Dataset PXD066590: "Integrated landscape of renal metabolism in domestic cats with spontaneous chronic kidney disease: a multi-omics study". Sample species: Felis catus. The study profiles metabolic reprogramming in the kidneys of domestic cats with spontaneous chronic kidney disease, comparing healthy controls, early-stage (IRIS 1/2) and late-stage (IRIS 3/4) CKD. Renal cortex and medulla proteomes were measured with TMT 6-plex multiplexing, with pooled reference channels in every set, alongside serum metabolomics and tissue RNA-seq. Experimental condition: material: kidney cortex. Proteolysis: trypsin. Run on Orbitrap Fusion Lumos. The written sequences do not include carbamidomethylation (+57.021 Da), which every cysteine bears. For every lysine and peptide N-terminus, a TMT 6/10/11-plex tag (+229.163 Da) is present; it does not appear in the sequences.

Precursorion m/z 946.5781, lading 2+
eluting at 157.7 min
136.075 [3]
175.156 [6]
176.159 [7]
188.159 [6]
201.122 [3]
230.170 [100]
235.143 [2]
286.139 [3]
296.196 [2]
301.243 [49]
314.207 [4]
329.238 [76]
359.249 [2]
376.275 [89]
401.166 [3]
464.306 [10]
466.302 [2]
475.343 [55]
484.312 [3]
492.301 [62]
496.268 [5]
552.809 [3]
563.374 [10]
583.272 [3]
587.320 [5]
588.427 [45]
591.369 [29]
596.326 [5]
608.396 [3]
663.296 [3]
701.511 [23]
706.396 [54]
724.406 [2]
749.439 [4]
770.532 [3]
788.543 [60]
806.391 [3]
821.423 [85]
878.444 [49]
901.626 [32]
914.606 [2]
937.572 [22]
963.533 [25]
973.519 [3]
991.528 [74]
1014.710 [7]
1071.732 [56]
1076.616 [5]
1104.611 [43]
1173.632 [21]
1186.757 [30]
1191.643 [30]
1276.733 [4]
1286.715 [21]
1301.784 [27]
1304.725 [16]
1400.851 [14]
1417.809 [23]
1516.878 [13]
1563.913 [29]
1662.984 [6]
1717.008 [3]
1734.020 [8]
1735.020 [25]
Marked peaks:
| m/z | ion |
|---|---|
| 376.275 | y1 +K |
| 475.343 | y2 +V |
| 588.427 | y3 +L |
| 701.511 | y4 +L |
| 788.543 | y5 +S |
| 901.626 | y6 +I |
| 1014.710 | y7 +L |
| 1071.732 | y8 +G |
| 1186.757 | y9 +D |
| 1301.784 | y10 +D |
| 1400.851 | y11 +V |
| 1563.913 | y12 +Y |
| 329.238 | b1 +V |
| 492.301 | b2 +Y |
| 591.369 | b3 +V |
| 706.396 | b4 +D |
| 821.423 | b5 +D |
| 878.444 | b6 +G |
| 991.528 | b7 +L |
| 1104.611 | b8 +I |
| 1191.643 | b9 +S |
| 1304.725 | b10 +L |
| 1417.809 | b11 +L |
| 1516.878 | b12 +V |
| 359.249 | y1-NH3 |
| 770.532 | y5-H2O |
| 973.519 | b7-H2O |
| 1173.632 | b9-H2O |
| 1286.715 | b10-H2O |
| 301.243 | a1 |
| 464.306 | a2 |
| 563.374 | a3 |
| 963.533 | a7 |
| 1076.616 | a8 |
| 1276.733 | a10 |
| 937.572 | p-H2O++ |
| 201.122 | int(IS) |
| 286.139 | int(DGL) |
| 296.196 | int(LIS-H2O) |
| 314.207 | int(LIS) |
| 401.166 | int(DDGL) |
| 136.075 | immonium Y |
| 230.170 | intact tag |
Matches: {"VYVDDGLISLLVK": "99%"}
Chemical formula: C83[13C]8H152N16[15N]2O24
Precursor mass error: -1.0 ppm
Explained intensity: 92%
Bonds covered: 12 of 12
Taxon: Felis catus
Precursor neutral mass: 1891.142 Da